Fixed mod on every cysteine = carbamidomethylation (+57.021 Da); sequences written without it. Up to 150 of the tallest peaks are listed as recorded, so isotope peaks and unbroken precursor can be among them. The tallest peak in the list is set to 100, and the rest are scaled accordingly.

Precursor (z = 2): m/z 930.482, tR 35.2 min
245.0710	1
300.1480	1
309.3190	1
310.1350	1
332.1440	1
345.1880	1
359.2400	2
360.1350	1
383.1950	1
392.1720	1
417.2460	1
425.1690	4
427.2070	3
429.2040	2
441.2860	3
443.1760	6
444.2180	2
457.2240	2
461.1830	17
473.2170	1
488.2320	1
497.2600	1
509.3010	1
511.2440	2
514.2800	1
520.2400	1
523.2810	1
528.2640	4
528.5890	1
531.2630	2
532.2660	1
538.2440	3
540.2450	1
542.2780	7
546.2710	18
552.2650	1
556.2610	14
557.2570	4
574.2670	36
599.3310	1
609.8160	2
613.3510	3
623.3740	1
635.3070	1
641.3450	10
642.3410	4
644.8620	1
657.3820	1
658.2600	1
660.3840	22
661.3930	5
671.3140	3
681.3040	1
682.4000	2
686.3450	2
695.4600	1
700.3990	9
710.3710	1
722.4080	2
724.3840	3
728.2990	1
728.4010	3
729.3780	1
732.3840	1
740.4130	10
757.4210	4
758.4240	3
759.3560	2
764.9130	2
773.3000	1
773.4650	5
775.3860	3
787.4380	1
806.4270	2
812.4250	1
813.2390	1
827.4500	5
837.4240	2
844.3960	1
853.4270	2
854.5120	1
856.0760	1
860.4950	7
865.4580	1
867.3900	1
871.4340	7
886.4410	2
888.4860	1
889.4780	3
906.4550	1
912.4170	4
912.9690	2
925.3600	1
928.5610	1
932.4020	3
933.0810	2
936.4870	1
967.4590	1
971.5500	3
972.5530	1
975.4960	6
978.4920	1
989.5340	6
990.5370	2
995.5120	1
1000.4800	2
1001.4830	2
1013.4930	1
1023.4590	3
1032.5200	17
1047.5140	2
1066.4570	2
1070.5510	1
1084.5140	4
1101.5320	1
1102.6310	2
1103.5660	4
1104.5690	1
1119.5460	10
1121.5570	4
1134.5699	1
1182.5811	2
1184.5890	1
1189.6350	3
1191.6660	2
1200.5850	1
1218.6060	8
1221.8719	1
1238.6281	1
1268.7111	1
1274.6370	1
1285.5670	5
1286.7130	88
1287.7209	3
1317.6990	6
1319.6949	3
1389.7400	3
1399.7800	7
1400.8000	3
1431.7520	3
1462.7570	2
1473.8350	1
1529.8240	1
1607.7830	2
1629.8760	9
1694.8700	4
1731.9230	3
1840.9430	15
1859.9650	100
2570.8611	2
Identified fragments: 660.3840 = y6 | 773.4650 = y7 +L | 860.4950 = y8 +S | 989.5340 = y9 +E | 1102.6310 = y10 +L | 1189.6350 = y11 +S | 1286.7130 = y12 +P | 1399.7800 = y13 +L | 700.3990 = y13^2 | 764.9130 = y14^2 +E | 1629.8760 = y15 +T | 332.1440 = b3 +ETT | 461.1830 = b4 +E | 574.2670 = b5 +L | 671.3140 = b6 +P | 871.4340 = b8 +SL | 1000.4800 = b9 +E | 1200.5850 = b11 +SL | 971.5500 = y9-18 | 1268.7111 = y12-18 | 806.4270 = y15-18^2 | 443.1760 = b4-18 | 556.2610 = b5-18 | 853.4270 = b8-18 | 1182.5811 = b11-18 | 546.2710 = a5 | 1859.9650 = p | 514.2800 = PTTTL internal | 661.3930 = y6 13C | 972.5530 = y9-18 13C | 990.5370 = y9 13C | 1001.4830 = b9 13C | 1287.7209 = y12 13C
Possible identities:
- ETTELPSLESLPTTTLK 99%
Modified residues: none
Elemental formula: C81H138N18O31
Theoretical neutral mass: 1858.9775 Da
Explained intensity: 57%
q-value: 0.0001
Protein: Inhibitor of growth protein (PDIGIT_LOCUS3638, A0A9W4U705)
Protein positions: 499-515
Taxon: Periconia digitata

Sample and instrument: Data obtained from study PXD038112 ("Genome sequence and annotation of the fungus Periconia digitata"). Organism(s): Periconia digitata. Sample conditions: strain: Y3 (CNCM I-4278); material: mycelium. The proteins had been digested by trypsin. The mass spectrometer used for acquisition was timsTOF Pro.